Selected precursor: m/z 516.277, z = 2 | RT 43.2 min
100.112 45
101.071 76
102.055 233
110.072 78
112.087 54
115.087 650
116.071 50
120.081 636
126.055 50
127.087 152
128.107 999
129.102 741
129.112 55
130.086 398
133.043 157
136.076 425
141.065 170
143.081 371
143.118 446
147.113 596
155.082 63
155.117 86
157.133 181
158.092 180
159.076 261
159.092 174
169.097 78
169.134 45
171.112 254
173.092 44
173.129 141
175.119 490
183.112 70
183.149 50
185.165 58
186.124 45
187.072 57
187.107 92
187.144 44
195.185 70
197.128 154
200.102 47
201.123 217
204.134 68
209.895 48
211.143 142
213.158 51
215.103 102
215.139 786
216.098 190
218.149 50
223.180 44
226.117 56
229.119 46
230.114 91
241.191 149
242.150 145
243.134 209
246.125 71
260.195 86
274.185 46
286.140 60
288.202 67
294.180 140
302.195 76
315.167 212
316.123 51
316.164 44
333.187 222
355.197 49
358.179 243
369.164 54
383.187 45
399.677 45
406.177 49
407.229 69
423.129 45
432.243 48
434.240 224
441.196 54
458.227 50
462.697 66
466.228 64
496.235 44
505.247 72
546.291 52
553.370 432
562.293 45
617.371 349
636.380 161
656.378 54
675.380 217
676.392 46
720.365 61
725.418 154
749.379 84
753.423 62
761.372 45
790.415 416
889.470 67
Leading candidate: AAVDLQTWK (99%)
PTMs: none | Share of listed intensity explained: 28% | Bond coverage: 7 of 8 | Source protein: Uncharacterized protein (PHATRDRAFT_48745, B7G885) | Protein positions: 259-267 | Organism: Phaeodactylum tricornutum | Measured neutral mass: 1030.539 Da | Order not fixed by the main ion series: none
What each peak is: 129.10 is y1-H2O, 115.09 is a2, 147.11 is y1, 790.42 is y6, 130.09 is y1-NH3, 143.08 is b2, 434.24 is y3, 333.19 is y2, 675.38 is y5, 159.09 is imm. W, 242.15 is b3, 101.07 is imm. Q, 889.47 is y7, 286.14 is int AVD, 458.23 is int DLQT, 562.29 is y4, 316.16 is y2-NH3

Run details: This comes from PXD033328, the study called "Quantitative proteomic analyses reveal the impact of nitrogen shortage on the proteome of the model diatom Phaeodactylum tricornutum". The sample originates from Phaeodactylum tricornutum. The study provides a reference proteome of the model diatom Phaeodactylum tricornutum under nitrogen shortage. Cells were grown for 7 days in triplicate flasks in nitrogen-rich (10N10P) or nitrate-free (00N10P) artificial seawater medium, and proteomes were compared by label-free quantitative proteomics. Conditions of this sample: strain: Pt1 CCMP2561; material: cells; time: 7 days. The peptides come from proteins digested with trypsin. The peptide ions were fragmented by HCD; the mass spectrometer was Q Exactive HF.